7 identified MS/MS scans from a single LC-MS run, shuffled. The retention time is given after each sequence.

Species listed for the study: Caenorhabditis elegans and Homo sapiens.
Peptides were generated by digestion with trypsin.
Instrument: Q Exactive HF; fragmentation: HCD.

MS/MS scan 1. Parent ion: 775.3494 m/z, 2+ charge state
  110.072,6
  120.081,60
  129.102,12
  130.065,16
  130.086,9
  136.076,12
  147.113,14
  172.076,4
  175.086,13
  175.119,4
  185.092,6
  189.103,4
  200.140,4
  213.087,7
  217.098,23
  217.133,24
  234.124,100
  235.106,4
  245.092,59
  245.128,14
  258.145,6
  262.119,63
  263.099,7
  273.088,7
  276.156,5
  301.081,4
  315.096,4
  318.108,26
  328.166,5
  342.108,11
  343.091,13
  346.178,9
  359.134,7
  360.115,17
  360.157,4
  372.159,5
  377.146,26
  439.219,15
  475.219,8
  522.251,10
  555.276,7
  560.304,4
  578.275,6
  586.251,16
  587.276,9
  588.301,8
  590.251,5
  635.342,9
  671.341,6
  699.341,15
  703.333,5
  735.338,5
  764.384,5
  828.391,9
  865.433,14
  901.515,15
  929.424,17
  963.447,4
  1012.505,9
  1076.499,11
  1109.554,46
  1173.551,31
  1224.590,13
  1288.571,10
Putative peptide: NFDPFTELM(ox)YEK (99%)
Ion assignments:
  110.072,6 [?]
  120.081,60 [imm(F)]
  129.102,12 [y1-18]
  130.065,16 [?]
  130.086,9 [y1-17]
  136.076,12 [imm(Y)]
  147.113,14 [y1]
  172.076,4 [?]
  175.086,13 [?]
  175.119,4 [?]
  185.092,6 [internal DP-28]
  189.103,4 [?]
  200.140,4 [?]
  213.087,7 [internal DP]
  217.098,23 [?]
  217.133,24 [internal PF-28]
  234.124,100 [a2]
  235.106,4 [?]
  245.092,59 [b2-17]
  245.128,14 [internal PF]
  258.145,6 [y2-18]
  262.119,63 [b2]
  263.099,7 [?]
  273.088,7 [?]
  276.156,5 [y2]
  301.081,4 [?]
  315.096,4 [?]
  318.108,26 [?]
  328.166,5 [internal PFT-18]
  342.108,11 [?]
  343.091,13 [?]
  346.178,9 [internal PFT]
  359.134,7 [b3-18]
  360.115,17 [b3-17]
  360.157,4 [internal FDP]
  372.159,5 [?]
  377.146,26 [b3]
  439.219,15 [y3]
  475.219,8 [internal PFTE]
  522.251,10 [?]
  555.276,7 [y9-64^2]
  560.304,4 [?]
  578.275,6 [y9-18^2]
  586.251,16 [y4]
  587.276,9 [y9^2]
  588.301,8 [internal PFTEL]
  590.251,5 [?]
  635.342,9 [y5-64]
  671.341,6 [?]
  699.341,15 [y5]
  703.333,5 [?]
  735.338,5 [internal PFTELM(ox)]
  764.384,5 [y6-64]
  828.391,9 [?]
  865.433,14 [y7-64]
  901.515,15 [?]
  929.424,17 [y7]
  963.447,4 [?]
  1012.505,9 [y8-64]
  1076.499,11 [y8]
  1109.554,46 [y9-64]
  1173.551,31 [y9]
  1224.590,13 [?]
  1288.571,10 [y10]
tR = 139.4 min

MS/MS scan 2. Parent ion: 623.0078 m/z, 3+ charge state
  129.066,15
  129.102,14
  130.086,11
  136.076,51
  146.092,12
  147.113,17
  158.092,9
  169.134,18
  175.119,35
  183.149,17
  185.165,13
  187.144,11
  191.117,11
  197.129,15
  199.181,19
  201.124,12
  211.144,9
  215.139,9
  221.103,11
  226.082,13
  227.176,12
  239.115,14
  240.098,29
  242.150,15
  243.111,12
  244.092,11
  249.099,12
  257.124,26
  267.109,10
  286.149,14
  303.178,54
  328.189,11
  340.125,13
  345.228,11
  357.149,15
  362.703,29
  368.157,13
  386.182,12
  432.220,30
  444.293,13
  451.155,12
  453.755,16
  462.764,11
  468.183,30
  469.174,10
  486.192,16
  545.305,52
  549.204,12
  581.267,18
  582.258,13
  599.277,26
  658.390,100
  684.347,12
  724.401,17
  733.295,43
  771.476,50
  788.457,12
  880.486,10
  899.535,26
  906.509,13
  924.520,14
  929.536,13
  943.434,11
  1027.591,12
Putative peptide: ENNQLLQQQILLEQR (99%)
Ion assignments:
  129.066,15 [?]
  129.102,14 [?]
  130.086,11 [?]
  136.076,51 [?]
  146.092,12 [?]
  147.113,17 [?]
  158.092,9 [y1-17]
  169.134,18 [?]
  175.119,35 [y1]
  183.149,17 [?]
  185.165,13 [?]
  187.144,11 [?]
  191.117,11 [?]
  197.129,15 [?]
  199.181,19 [internal LL-28]
  201.124,12 [?]
  211.144,9 [?]
  215.139,9 [?]
  221.103,11 [?]
  226.082,13 [b2-18]
  227.176,12 [internal LL]
  239.115,14 [?]
  240.098,29 [?]
  242.150,15 [internal QL]
  243.111,12 [internal NQ]
  244.092,11 [b2]
  249.099,12 [?]
  257.124,26 [internal QQ]
  267.109,10 [?]
  286.149,14 [y2-17]
  303.178,54 [y2]
  328.189,11 [?]
  340.125,13 [b3-18]
  345.228,11 [?]
  357.149,15 [internal NNQ]
  362.703,29 [?]
  368.157,13 [?]
  386.182,12 [?]
  432.220,30 [y3]
  444.293,13 [?]
  451.155,12 [?]
  453.755,16 [?]
  462.764,11 [?]
  468.183,30 [b4-18]
  469.174,10 [?]
  486.192,16 [b4]
  545.305,52 [y4]
  549.204,12 [?]
  581.267,18 [b5-18]
  582.258,13 [b5-17]
  599.277,26 [b5]
  658.390,100 [y5]
  684.347,12 [?]
  724.401,17 [?]
  733.295,43 [?]
  771.476,50 [y6]
  788.457,12 [?]
  880.486,10 [?]
  899.535,26 [y7]
  906.509,13 [?]
  924.520,14 [?]
  929.536,13 [?]
  943.434,11 [?]
  1027.591,12 [y8]
tR = 116.1 min

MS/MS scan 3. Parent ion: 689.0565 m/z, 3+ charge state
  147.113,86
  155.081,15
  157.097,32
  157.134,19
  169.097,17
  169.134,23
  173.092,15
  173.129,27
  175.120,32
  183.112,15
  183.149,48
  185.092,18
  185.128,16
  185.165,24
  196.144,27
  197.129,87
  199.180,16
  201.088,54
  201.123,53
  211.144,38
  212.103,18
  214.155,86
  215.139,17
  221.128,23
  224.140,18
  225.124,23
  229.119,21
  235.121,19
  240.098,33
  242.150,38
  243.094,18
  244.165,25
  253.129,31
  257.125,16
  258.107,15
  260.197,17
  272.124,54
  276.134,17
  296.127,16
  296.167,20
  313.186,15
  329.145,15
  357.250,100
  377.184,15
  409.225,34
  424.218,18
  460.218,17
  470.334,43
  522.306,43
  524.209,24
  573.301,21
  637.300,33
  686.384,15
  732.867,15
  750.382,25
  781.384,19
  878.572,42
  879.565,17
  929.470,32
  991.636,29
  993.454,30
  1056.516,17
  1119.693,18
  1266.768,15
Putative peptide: QLAEQQTFQISAHILPIK (99%)
Ion assignments:
  147.113,86 [y1]
  155.081,15 [?]
  157.097,32 [?]
  157.134,19 [?]
  169.097,17 [?]
  169.134,23 [?]
  173.092,15 [?]
  173.129,27 [?]
  175.120,32 [?]
  183.112,15 [?]
  183.149,48 [?]
  185.092,18 [?]
  185.128,16 [?]
  185.165,24 [?]
  196.144,27 [?]
  197.129,87 [?]
  199.180,16 [?]
  201.088,54 [?]
  201.123,53 [?]
  211.144,38 [?]
  212.103,18 [?]
  214.155,86 [a2]
  215.139,17 [?]
  221.128,23 [?]
  224.140,18 [b2-18]
  225.124,23 [b2-17]
  229.119,21 [?]
  235.121,19 [?]
  240.098,33 [?]
  242.150,38 [b2]
  243.094,18 [?]
  244.165,25 [?]
  253.129,31 [?]
  257.125,16 [?]
  258.107,15 [?]
  260.197,17 [y2]
  272.124,54 [?]
  276.134,17 [?]
  296.127,16 [?]
  296.167,20 [?]
  313.186,15 [b3]
  329.145,15 [internal AEQ]
  357.250,100 [y3]
  377.184,15 [internal QTF]
  409.225,34 [?]
  424.218,18 [b4-18]
  460.218,17 [?]
  470.334,43 [y4]
  522.306,43 [?]
  524.209,24 [?]
  573.301,21 [?]
  637.300,33 [?]
  686.384,15 [?]
  732.867,15 [b13-18^2]
  750.382,25 [?]
  781.384,19 [b7-18]
  878.572,42 [?]
  879.565,17 [?]
  929.470,32 [?]
  991.636,29 [y9]
  993.454,30 [?]
  1056.516,17 [b9-18]
  1119.693,18 [y10]
  1266.768,15 [y11]
tR = 139.8 min

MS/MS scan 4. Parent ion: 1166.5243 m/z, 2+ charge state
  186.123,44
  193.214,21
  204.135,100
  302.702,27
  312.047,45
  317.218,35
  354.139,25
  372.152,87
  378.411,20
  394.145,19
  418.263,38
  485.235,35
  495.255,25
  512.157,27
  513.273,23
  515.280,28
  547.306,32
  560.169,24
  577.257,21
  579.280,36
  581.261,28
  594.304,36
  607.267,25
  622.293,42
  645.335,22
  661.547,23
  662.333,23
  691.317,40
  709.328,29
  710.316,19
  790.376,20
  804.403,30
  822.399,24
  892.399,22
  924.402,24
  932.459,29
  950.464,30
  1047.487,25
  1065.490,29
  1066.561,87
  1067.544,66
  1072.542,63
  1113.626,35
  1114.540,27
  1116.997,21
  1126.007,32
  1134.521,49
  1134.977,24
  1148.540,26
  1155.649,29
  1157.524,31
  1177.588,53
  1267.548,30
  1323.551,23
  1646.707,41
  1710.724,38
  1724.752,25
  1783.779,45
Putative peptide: ENQIHSLQDEM(ox)NSQDETIGK (99%)
Ion assignments:
  186.123,44 [y2-18]
  193.214,21 [?]
  204.135,100 [y2]
  302.702,27 [?]
  312.047,45 [?]
  317.218,35 [y3]
  354.139,25 [b3-18]
  372.152,87 [b3]
  378.411,20 [?]
  394.145,19 [?]
  418.263,38 [y4]
  485.235,35 [b4]
  495.255,25 [?]
  512.157,27 [?]
  513.273,23 [?]
  515.280,28 [?]
  547.306,32 [y5]
  560.169,24 [?]
  577.257,21 [?]
  579.280,36 [?]
  581.261,28 [?]
  594.304,36 [?]
  607.267,25 [?]
  622.293,42 [b5]
  645.335,22 [?]
  661.547,23 [?]
  662.333,23 [y6]
  691.317,40 [b6-18]
  709.328,29 [b6]
  710.316,19 [?]
  790.376,20 [?]
  804.403,30 [b7-18]
  822.399,24 [b7]
  892.399,22 [y16-64^2]
  924.402,24 [y16^2]
  932.459,29 [b8-18]
  950.464,30 [b8]
  1047.487,25 [b9-18]
  1065.490,29 [b9]
  1066.561,87 [?]
  1067.544,66 [?]
  1072.542,63 [?]
  1113.626,35 [?]
  1114.540,27 [?]
  1116.997,21 [?]
  1126.007,32 [?]
  1134.521,49 [parent-64^2]
  1134.977,24 [?]
  1148.540,26 [?]
  1155.649,29 [?]
  1157.524,31 [parent-18^2]
  1177.588,53 [?]
  1267.548,30 [y11]
  1323.551,23 [b11-18]
  1646.707,41 [?]
  1710.724,38 [y15]
  1724.752,25 [?]
  1783.779,45 [?]
tR = 60.0 min

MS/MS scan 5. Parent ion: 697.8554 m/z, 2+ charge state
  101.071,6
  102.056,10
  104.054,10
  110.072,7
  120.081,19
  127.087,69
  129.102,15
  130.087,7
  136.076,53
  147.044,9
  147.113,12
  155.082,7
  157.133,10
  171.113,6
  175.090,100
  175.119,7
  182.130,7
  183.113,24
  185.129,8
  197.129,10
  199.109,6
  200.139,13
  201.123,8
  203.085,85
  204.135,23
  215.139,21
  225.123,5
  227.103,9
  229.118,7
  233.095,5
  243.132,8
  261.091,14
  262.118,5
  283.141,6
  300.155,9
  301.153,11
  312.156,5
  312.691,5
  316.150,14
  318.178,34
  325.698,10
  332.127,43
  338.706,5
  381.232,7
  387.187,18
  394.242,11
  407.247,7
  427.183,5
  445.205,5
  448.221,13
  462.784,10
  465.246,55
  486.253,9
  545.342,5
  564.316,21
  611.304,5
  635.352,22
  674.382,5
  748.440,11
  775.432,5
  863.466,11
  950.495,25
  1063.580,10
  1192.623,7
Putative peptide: AMELSDLAVFNGK (99%)
Ion assignments:
  101.071,6 [?]
  102.056,10 [imm(E)]
  104.054,10 [imm(M)]
  110.072,7 [?]
  120.081,19 [imm(F)]
  127.087,69 [?]
  129.102,15 [y1-18]
  130.087,7 [y1-17]
  136.076,53 [?]
  147.044,9 [?]
  147.113,12 [y1]
  155.082,7 [?]
  157.133,10 [internal LA-28]
  171.113,6 [internal AV]
  175.090,100 [a2]
  175.119,7 [?]
  182.130,7 [?]
  183.113,24 [internal LS-18]
  185.129,8 [internal LA]
  197.129,10 [?]
  199.109,6 [?]
  200.139,13 [?]
  201.123,8 [internal LS]
  203.085,85 [b2]
  204.135,23 [y2]
  215.139,21 [internal EL-28]
  225.123,5 [internal EL-18]
  227.103,9 [?]
  229.118,7 [internal DL]
  233.095,5 [internal ME-28]
  243.132,8 [internal EL]
  261.091,14 [internal ME]
  262.118,5 [internal FN]
  283.141,6 [?]
  300.155,9 [internal DLA]
  301.153,11 [y3-17]
  312.156,5 [?]
  312.691,5 [?]
  316.150,14 [internal LSD]
  318.178,34 [y3]
  325.698,10 [?]
  332.127,43 [b3]
  338.706,5 [?]
  381.232,7 [?]
  387.187,18 [internal SDLA]
  394.242,11 [?]
  407.247,7 [?]
  427.183,5 [?]
  445.205,5 [?]
  448.221,13 [y4-17]
  462.784,10 [?]
  465.246,55 [y4]
  486.253,9 [?]
  545.342,5 [?]
  564.316,21 [y5]
  611.304,5 [?]
  635.352,22 [y6]
  674.382,5 [?]
  748.440,11 [y7]
  775.432,5 [?]
  863.466,11 [y8]
  950.495,25 [y9]
  1063.580,10 [y10]
  1192.623,7 [y11]
tR = 138.0 min

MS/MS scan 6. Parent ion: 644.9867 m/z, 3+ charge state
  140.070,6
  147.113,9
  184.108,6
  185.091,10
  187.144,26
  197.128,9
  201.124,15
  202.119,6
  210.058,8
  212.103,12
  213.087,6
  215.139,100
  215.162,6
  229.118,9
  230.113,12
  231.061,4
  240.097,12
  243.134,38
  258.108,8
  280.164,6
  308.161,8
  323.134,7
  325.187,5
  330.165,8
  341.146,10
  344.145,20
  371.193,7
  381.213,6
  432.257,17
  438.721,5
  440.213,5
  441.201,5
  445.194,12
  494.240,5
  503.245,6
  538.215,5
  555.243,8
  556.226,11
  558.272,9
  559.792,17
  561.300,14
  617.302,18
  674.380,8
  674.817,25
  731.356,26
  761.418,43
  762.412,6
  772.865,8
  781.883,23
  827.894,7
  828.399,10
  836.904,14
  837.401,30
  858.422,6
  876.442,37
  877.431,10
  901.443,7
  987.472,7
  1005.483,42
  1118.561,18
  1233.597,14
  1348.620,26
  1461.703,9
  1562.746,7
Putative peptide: LEQTLDDLEDSLEREK (99%)
Ion assignments:
  140.070,6 [?]
  147.113,9 [y1]
  184.108,6 [?]
  185.091,10 [?]
  187.144,26 [?]
  197.128,9 [?]
  201.124,15 [internal SL]
  202.119,6 [internal QT-28]
  210.058,8 [?]
  212.103,12 [internal QT-18]
  213.087,6 [?]
  215.139,100 [a2]
  215.162,6 [?]
  229.118,9 [internal LD]
  230.113,12 [internal QT]
  231.061,4 [internal DD]
  240.097,12 [internal EQ-18]
  243.134,38 [b2]
  258.108,8 [internal EQ]
  280.164,6 [?]
  308.161,8 [?]
  323.134,7 [?]
  325.187,5 [?]
  330.165,8 [internal TLD]
  341.146,10 [?]
  344.145,20 [internal LDD]
  371.193,7 [b3]
  381.213,6 [y6^2]
  432.257,17 [y3]
  438.721,5 [y7^2]
  440.213,5 [?]
  441.201,5 [?]
  445.194,12 [internal TLDD]
  494.240,5 [y8-18^2]
  503.245,6 [y8^2]
  538.215,5 [?]
  555.243,8 [?]
  556.226,11 [?]
  558.272,9 [?]
  559.792,17 [y9^2]
  561.300,14 [y4]
  617.302,18 [y10^2]
  674.380,8 [y5]
  674.817,25 [y11^2]
  731.356,26 [y12^2]
  761.418,43 [y6]
  762.412,6 [?]
  772.865,8 [?]
  781.883,23 [y13^2]
  827.894,7 [?]
  828.399,10 [?]
  836.904,14 [y14-18^2]
  837.401,30 [y14-17^2]
  858.422,6 [y7-18]
  876.442,37 [y7]
  877.431,10 [?]
  901.443,7 [?]
  987.472,7 [y8-18]
  1005.483,42 [y8]
  1118.561,18 [y9]
  1233.597,14 [y10]
  1348.620,26 [y11]
  1461.703,9 [y12]
  1562.746,7 [y13]
tR = 118.1 min

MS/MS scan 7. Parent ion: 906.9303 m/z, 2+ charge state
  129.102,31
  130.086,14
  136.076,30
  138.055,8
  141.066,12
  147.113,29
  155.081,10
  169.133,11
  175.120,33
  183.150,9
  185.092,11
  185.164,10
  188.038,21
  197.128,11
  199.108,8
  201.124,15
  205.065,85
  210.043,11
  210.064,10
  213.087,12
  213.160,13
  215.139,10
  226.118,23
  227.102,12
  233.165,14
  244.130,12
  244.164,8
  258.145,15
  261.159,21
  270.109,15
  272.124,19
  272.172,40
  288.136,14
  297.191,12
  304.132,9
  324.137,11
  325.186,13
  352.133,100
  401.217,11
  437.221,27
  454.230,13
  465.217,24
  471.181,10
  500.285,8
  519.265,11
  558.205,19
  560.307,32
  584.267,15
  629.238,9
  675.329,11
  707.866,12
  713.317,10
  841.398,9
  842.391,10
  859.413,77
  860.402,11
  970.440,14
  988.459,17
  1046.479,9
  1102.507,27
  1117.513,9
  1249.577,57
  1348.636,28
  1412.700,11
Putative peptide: GM(ox)FLVFNEPSDGNIEK (99%)
Ion assignments:
  129.102,31 [y1-18]
  130.086,14 [y1-17]
  136.076,30 [?]
  138.055,8 [?]
  141.066,12 [b2-64]
  147.113,29 [y1]
  155.081,10 [?]
  169.133,11 [?]
  175.120,33 [?]
  183.150,9 [?]
  185.092,11 [internal PS]
  185.164,10 [internal LV-28]
  188.038,21 [?]
  197.128,11 [?]
  199.108,8 [internal EP-28]
  201.124,15 [?]
  205.065,85 [b2]
  210.043,11 [?]
  210.064,10 [?]
  213.087,12 [?]
  213.160,13 [internal LV]
  215.139,10 [?]
  226.118,23 [?]
  227.102,12 [internal EP]
  233.165,14 [internal FL-28]
  244.130,12 [?]
  244.164,8 [?]
  258.145,15 [y2-18]
  261.159,21 [internal FL]
  270.109,15 [?]
  272.124,19 [?]
  272.172,40 [?]
  288.136,14 [b3-64]
  297.191,12 [?]
  304.132,9 [?]
  324.137,11 [a3]
  325.186,13 [?]
  352.133,100 [b3]
  401.217,11 [b4-64]
  437.221,27 [a4]
  454.230,13 [?]
  465.217,24 [b4]
  471.181,10 [internal PSDGN]
  500.285,8 [b5-64]
  519.265,11 [?]
  558.205,19 [?]
  560.307,32 [y5]
  584.267,15 [internal PSDGNI]
  629.238,9 [?]
  675.329,11 [y6]
  707.866,12 [?]
  713.317,10 [?]
  841.398,9 [y8-18]
  842.391,10 [y8-17]
  859.413,77 [y8]
  860.402,11 [?]
  970.440,14 [y9-18]
  988.459,17 [y9]
  1046.479,9 [?]
  1102.507,27 [y10]
  1117.513,9 [?]
  1249.577,57 [y11]
  1348.636,28 [y12]
  1412.700,11 [?]
tR = 125.0 min